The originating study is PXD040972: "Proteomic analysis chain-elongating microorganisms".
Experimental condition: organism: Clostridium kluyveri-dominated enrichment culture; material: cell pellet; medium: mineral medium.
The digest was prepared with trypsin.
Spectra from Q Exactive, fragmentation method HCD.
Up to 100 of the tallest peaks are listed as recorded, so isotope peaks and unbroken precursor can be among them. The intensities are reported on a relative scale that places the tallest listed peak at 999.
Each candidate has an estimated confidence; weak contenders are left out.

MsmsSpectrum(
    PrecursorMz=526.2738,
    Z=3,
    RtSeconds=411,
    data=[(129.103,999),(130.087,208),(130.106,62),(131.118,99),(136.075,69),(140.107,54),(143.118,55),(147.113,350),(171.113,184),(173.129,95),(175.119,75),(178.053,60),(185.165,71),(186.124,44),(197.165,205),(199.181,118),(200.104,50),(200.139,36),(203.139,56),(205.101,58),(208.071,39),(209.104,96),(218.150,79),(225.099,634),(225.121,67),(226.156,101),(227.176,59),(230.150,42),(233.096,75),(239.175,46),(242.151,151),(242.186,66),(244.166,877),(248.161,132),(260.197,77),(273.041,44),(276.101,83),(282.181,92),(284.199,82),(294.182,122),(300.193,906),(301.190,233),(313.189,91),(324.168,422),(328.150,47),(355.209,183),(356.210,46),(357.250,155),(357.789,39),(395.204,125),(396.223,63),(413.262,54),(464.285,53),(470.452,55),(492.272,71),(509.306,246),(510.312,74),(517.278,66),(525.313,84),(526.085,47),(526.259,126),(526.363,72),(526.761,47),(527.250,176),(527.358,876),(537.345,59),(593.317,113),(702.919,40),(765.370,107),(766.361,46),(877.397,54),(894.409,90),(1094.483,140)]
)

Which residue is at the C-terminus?
Lysine, K.

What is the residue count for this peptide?
Residue count: 14.

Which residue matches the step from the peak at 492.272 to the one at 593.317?
The gap amounts to 101.045; the matching residue is threonine (T) at residue mass 101.048.

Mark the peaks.
147.113 = y1+; 218.150 = y2+; 355.209 = y3+; 492.272 = y4+; 593.317 = y5+; 765.370 = y7+; 894.409 = y8+; 1094.483 = y10+; 242.186 = b2+; 129.103 = y1-H2O+; 130.087 = y1-NH3+; 200.139 = y2-H2O+; 877.397 = y8-NH3+; 537.345 = b5-NH3+; 130.106 = y1-H2O+ iso1; 356.210 = y3+ iso1

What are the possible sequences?
  KILQAEEGDTHHAK [99%]

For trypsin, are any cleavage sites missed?
Cleavage did not occur after K1; the total is 1.

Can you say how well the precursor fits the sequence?
Theory gives m/z 526.2741; the error is then -0.6 ppm.

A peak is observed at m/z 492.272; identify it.
Identity of m/z 492.272: y4+ - the last 4 residues (HHAK), charge 1+.